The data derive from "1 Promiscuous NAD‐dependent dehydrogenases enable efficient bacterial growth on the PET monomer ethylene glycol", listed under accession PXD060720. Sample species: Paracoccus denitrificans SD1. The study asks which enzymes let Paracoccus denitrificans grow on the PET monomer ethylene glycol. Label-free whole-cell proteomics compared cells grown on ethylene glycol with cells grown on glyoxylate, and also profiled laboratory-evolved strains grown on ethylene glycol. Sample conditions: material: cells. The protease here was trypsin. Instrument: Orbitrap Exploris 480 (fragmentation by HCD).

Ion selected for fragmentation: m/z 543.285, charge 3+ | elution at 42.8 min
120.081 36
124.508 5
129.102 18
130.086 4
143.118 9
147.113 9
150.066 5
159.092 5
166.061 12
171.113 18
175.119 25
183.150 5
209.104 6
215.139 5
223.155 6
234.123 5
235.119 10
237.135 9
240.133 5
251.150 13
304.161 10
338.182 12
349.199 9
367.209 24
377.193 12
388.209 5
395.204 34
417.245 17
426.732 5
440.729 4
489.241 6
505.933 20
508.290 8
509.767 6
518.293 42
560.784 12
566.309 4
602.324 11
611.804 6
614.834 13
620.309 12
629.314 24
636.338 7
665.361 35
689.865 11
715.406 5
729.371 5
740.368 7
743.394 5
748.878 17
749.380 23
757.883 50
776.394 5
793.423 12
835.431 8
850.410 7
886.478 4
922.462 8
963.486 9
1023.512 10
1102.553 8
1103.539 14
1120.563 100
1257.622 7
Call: IGTVHPTEQFTIER 0.99
Elemental formula: C72H114N20O23; Calculated monoisotopic mass: 1626.8366 Da; Matched intensity: 69%; Bonds covered: 12 of 13; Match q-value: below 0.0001; Protein: Anthranilate synthase component 1 (trpE, A1B3Y0); Residues: 358-371; Measured neutral mass: 1626.833 Da
Explained peaks: {"y1": 175.119, "y2": 304.161, "y3": 417.245, "y4": 518.293, "y5": 665.361, "y6": 793.423, "y7": 922.462, "y8": 1023.512, "y9": 1120.563, "y9^2+": 560.784, "y10": 1257.622, "y10^2+": 629.314, "y12^2+": 729.371, "y13^2+": 757.883, "b2": 171.113, "b5": 508.290, "b8": 835.431, "b9": 963.486, "y6-NH3": 776.394, "y6-H2O^2+": 388.209, "y9-H2O": 1102.553, "y9-NH3": 1103.539, "y10-H2O^2+": 620.309, "y13-H2O^2+": 748.878, "a2": 143.118, "int TI": 215.139, "int HP": 235.119, "int VH": 237.135, "int TVH": 338.182, "int GTVH": 395.204, "imm. F": 120.081, "y13-H2O^2+ isotope": 749.380}